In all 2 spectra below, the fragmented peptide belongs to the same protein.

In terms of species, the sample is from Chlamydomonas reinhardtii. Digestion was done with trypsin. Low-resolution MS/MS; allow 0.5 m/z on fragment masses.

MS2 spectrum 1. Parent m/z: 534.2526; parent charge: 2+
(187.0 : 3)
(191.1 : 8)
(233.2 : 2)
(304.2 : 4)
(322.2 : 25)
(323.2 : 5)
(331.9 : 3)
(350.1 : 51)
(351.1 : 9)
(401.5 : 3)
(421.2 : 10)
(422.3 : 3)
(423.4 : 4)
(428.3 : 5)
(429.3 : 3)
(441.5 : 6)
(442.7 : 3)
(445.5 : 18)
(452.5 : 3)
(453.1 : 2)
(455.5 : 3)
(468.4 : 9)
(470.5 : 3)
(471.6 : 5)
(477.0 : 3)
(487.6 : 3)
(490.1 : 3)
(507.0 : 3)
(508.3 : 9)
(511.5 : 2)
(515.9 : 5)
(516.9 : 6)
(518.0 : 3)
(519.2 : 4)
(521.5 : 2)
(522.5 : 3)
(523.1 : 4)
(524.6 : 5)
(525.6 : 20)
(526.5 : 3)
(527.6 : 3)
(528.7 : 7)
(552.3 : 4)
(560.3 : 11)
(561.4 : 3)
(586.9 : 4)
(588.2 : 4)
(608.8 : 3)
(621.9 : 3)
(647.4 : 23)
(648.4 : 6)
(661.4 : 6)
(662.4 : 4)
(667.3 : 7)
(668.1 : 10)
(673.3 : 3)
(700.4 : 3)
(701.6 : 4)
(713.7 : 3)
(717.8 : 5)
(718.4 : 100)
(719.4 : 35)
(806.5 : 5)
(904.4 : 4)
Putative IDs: {"YWASPMGQK": 0.99}
Ions assigned:
(187.0 : 3) <unassigned>
(191.1 : 8) <unassigned>
(233.2 : 2) <unassigned>
(304.2 : 4) <unassigned>
(322.2 : 25) <a(2)>
(323.2 : 5) <unassigned>
(331.9 : 3) <unassigned>
(350.1 : 51) <b(2)>
(351.1 : 9) <b(2) M+1>
(401.5 : 3) <unassigned>
(421.2 : 10) <b(3)>
(422.3 : 3) <b(3) M+1>
(423.4 : 4) <unassigned>
(428.3 : 5) <unassigned>
(429.3 : 3) <unassigned>
(441.5 : 6) <unassigned>
(442.7 : 3) <unassigned>
(445.5 : 18) <unassigned>
(452.5 : 3) <unassigned>
(453.1 : 2) <unassigned>
(455.5 : 3) <unassigned>
(468.4 : 9) <unassigned>
(470.5 : 3) <unassigned>
(471.6 : 5) <unassigned>
(477.0 : 3) <unassigned>
(487.6 : 3) <unassigned>
(490.1 : 3) <unassigned>
(507.0 : 3) <unassigned>
(508.3 : 9) <b(4)>
(511.5 : 2) <unassigned>
(515.9 : 5) <unassigned>
(516.9 : 6) <unassigned>
(518.0 : 3) <unassigned>
(519.2 : 4) <unassigned>
(521.5 : 2) <unassigned>
(522.5 : 3) <unassigned>
(523.1 : 4) <unassigned>
(524.6 : 5) <unassigned>
(525.6 : 20) <precursor-H2O++>
(526.5 : 3) <unassigned>
(527.6 : 3) <unassigned>
(528.7 : 7) <unassigned>
(552.3 : 4) <unassigned>
(560.3 : 11) <y(5)>
(561.4 : 3) <y(5) M+1>
(586.9 : 4) <unassigned>
(588.2 : 4) <unassigned>
(608.8 : 3) <unassigned>
(621.9 : 3) <unassigned>
(647.4 : 23) <y(6)>
(648.4 : 6) <y(6) M+1>
(661.4 : 6) <unassigned>
(662.4 : 4) <unassigned>
(667.3 : 7) <unassigned>
(668.1 : 10) <unassigned>
(673.3 : 3) <unassigned>
(700.4 : 3) <y(7)-H2O>
(701.6 : 4) <unassigned>
(713.7 : 3) <unassigned>
(717.8 : 5) <unassigned>
(718.4 : 100) <y(7)>
(719.4 : 35) <y(7) M+1>
(806.5 : 5) <unassigned>
(904.4 : 4) <unassigned>

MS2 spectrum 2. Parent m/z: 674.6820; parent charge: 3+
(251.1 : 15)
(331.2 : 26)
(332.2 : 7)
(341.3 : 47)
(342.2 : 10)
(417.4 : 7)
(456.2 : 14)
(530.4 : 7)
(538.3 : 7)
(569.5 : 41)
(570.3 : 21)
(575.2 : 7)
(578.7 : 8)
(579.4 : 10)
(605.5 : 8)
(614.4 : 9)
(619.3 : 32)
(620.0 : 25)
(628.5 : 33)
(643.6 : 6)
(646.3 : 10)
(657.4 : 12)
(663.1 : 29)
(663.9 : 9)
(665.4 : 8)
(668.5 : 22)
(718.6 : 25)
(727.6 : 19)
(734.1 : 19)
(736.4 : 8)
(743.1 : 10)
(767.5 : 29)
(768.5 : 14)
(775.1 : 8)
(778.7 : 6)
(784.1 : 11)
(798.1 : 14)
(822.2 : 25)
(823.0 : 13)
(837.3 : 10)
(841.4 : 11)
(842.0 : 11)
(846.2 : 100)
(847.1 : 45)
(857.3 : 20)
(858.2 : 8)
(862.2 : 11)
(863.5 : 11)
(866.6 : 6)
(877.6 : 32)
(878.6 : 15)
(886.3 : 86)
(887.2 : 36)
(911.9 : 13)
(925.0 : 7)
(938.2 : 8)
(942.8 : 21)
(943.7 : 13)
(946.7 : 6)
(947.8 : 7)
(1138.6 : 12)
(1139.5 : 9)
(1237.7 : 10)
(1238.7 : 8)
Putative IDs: {"EAVQQGHQYDVVVLDPPK": 0.99}
Ions assigned:
(251.1 : 15) <unassigned>
(331.2 : 26) <unassigned>
(332.2 : 7) <unassigned>
(341.3 : 47) <y(3)>
(342.2 : 10) <unassigned>
(417.4 : 7) <unassigned>
(456.2 : 14) <y(4)>
(530.4 : 7) <unassigned>
(538.3 : 7) <b(5)-H2O>
(569.5 : 41) <y(5)>
(570.3 : 21) <y(5) M+1>
(575.2 : 7) <y(15)+++>
(578.7 : 8) <b(10)++>
(579.4 : 10) <unassigned>
(605.5 : 8) <unassigned>
(614.4 : 9) <unassigned>
(619.3 : 32) <b(11)-H2O++>
(620.0 : 25) <unassigned>
(628.5 : 33) <b(11)++>
(643.6 : 6) <unassigned>
(646.3 : 10) <unassigned>
(657.4 : 12) <unassigned>
(663.1 : 29) <unassigned>
(663.9 : 9) <unassigned>
(665.4 : 8) <unassigned>
(668.5 : 22) <y(6)>
(718.6 : 25) <b(13)-H2O++>
(727.6 : 19) <b(13)++>
(734.1 : 19) <y(13)++>
(736.4 : 8) <unassigned>
(743.1 : 10) <unassigned>
(767.5 : 29) <y(7)>
(768.5 : 14) <y(7) M+1>
(775.1 : 8) <b(14)-H2O++>
(778.7 : 6) <unassigned>
(784.1 : 11) <b(14)++>
(798.1 : 14) <y(14)++>
(822.2 : 25) <unassigned>
(823.0 : 13) <unassigned>
(837.3 : 10) <unassigned>
(841.4 : 11) <b(15)++>
(842.0 : 11) <unassigned>
(846.2 : 100) <unassigned>
(847.1 : 45) <unassigned>
(857.3 : 20) <unassigned>
(858.2 : 8) <unassigned>
(862.2 : 11) <y(15)++>
(863.5 : 11) <unassigned>
(866.6 : 6) <y(8)>
(877.6 : 32) <unassigned>
(878.6 : 15) <unassigned>
(886.3 : 86) <unassigned>
(887.2 : 36) <unassigned>
(911.9 : 13) <y(16)++>
(925.0 : 7) <unassigned>
(938.2 : 8) <y(17)-H2O++ or b(17)++>
(942.8 : 21) <unassigned>
(943.7 : 13) <unassigned>
(946.7 : 6) <unassigned>
(947.8 : 7) <unassigned>
(1138.6 : 12) <unassigned>
(1139.5 : 9) <unassigned>
(1237.7 : 10) <unassigned>
(1238.7 : 8) <unassigned>

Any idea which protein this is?
PUA domain-containing protein (CHLRE_16g649400v5, A0A2K3CSS2).

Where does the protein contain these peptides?
YWASPMGQK (463-471), EAVQQGHQYDVVVLDPPK (574-591).

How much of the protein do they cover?
27 of 685 residues covered (4%).